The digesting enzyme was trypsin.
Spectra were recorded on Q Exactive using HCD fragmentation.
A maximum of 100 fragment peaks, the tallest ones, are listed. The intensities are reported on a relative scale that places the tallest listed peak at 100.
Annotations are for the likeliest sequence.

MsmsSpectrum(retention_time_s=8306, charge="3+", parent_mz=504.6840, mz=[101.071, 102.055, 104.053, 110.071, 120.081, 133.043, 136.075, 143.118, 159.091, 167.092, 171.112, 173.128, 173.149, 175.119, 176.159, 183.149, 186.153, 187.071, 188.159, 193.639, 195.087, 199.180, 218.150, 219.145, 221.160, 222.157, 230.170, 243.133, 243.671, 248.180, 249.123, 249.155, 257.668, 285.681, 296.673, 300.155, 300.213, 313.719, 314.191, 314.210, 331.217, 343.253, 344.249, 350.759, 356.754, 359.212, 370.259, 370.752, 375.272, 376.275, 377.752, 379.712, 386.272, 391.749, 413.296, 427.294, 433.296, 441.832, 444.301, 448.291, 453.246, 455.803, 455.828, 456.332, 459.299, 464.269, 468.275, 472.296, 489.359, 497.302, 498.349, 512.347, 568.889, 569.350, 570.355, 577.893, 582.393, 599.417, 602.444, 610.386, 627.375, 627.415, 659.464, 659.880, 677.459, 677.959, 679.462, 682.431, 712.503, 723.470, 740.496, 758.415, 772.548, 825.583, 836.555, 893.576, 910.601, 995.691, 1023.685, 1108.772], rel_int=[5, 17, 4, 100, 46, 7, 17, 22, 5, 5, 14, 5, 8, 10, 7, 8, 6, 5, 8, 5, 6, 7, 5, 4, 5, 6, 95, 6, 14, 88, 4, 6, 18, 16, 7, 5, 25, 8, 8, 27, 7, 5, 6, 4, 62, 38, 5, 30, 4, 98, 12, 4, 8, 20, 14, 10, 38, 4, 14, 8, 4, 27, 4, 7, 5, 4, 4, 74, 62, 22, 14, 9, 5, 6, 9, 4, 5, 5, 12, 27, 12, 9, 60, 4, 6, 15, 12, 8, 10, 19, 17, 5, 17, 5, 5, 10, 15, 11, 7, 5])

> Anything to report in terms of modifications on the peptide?
Yes - a TMT 6/10/11-plex tag on the N-terminus and a TMT 6/10/11-plex tag on K9.

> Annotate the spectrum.
101.07 imm(Q), 193.64 b1++, 230.17 tag ion, 249.16 b2-NH3++, 257.67 b2++, 314.21 b3++, 370.75 b4++, 376.28 y1, 386.27 b1, 427.29 b5++, 455.80 b6++, 489.36 y2, 497.30 b2-NH3, 512.35 b7++, 568.89 b8++, 599.42 a3, 602.44 y3, 610.39 b3-NH3, 627.42 b3, 659.46 y4, 712.50 a4, 723.47 b4-NH3, 740.50 b4, 772.55 y5, 836.56 b5-NH3, 893.58 b6-NH3, 910.60 b6, 995.69 a7, 1023.69 b7

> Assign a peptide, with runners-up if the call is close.
[+229.1629]-RQLLIGLLK[+229.1629] (prob. 99%)

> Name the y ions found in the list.
y1, y2, y3, y4 and y5.